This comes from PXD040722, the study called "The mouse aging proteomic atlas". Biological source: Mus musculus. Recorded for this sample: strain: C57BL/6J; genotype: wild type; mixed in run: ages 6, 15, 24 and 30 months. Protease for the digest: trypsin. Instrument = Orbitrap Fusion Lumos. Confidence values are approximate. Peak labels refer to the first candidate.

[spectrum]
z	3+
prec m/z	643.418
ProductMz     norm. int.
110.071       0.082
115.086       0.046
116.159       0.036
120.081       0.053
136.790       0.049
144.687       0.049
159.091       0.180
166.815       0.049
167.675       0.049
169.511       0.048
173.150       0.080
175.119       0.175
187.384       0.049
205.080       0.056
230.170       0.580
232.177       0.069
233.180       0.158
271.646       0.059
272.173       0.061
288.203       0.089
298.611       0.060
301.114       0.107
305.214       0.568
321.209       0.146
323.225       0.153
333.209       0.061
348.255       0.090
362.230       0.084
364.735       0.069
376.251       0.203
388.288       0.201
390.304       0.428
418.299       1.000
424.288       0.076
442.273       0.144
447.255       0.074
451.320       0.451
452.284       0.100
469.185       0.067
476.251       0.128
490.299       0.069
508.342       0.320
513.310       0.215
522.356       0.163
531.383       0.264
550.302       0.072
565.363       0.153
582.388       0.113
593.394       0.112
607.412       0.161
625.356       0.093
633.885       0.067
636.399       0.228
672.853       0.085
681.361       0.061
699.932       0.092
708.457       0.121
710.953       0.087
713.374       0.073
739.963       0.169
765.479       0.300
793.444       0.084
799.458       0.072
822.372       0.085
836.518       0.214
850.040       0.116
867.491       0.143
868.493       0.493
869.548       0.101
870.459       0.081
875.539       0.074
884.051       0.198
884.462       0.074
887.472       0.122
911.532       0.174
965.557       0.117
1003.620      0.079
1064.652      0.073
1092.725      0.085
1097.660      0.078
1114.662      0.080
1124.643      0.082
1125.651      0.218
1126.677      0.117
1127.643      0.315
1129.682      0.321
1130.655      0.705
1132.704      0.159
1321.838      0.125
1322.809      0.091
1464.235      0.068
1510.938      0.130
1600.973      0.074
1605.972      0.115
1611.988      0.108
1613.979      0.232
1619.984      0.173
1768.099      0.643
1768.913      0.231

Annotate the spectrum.
intact tag = 305.214; a1 = 390.304; b1 = 418.299; y1 = 451.320; y2 = 508.342; b2 = 531.383; b5++ = 582.388; y3 = 607.412; y4 = 708.457; b8++ = 710.953; y5 = 765.479; y6 = 836.518; y7 = 965.557; b4 = 1092.725; b7 = 1321.838; y9 = 1510.938

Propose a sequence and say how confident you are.
  [+304.2071]-LLK[+304.2071]EAGTVGK[+304.2071] (99%)

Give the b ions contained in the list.
b1, b2, b4, b5, b7 and b8.

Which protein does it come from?
Ketosamine-3-kinase (Fn3krp, Q8K274), residues 121 to 130.

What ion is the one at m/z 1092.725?
The m/z 1092.725 peak is b4, meaning the first 4 residues (LLKE), charge 1+.